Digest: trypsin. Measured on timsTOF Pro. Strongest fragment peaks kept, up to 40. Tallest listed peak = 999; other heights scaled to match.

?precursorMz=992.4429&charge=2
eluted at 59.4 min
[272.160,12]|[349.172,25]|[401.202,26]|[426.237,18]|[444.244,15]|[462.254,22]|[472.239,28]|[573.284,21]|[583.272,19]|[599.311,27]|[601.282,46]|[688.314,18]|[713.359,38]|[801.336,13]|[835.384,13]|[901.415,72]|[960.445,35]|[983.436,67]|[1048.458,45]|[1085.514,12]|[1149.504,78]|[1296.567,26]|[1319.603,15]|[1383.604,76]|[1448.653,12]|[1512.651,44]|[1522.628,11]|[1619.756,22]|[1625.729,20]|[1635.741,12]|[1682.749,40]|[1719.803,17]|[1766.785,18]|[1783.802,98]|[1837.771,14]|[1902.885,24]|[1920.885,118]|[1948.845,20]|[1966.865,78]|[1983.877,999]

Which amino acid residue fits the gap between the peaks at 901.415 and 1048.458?
The residue matching the gap of 147.043 is methionine (M) with oxidation, residue mass 147.035.

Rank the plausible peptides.
AETGLESFTM(ox)GMNHLSDK, 0.95

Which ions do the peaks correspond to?
ion	m/z
internal TGL	272.160
y_3	349.172
internal ETGL	401.202
y_4-H2O	444.244
y_4	462.254
b_5	472.239
a_6	573.284
b_6-H2O	583.272
y_5	599.311
b_6	601.282
b_7	688.314
y_6	713.359
b_8	835.384
y_8	901.415
parent-CH4SO++	960.445
parent-H2O++	983.436
y_9	1048.458
y_10	1149.504
y_11	1296.567
y_12-CH4SO	1319.603
y_12	1383.604
y_13-CH4SO	1448.653
y_13	1512.651
b_14	1522.628
y_14	1625.729
y_15	1682.749
y_16-CH4SO	1719.803
y_16-NH3	1766.785
y_16	1783.802
b_17	1837.771
parent	1983.877

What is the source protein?
Cathepsin propeptide inhibitor domain-containing protein (A0A674F6M3, Salmo trutta), residues 50 to 67.

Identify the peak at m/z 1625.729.
The ion y_14 accounts for m/z 1625.729: the last 14 residues (LESFTMGMNHLSDK), charge 1+.

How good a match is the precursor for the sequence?
The expected m/z is 992.4430, making the error -0.1 ppm.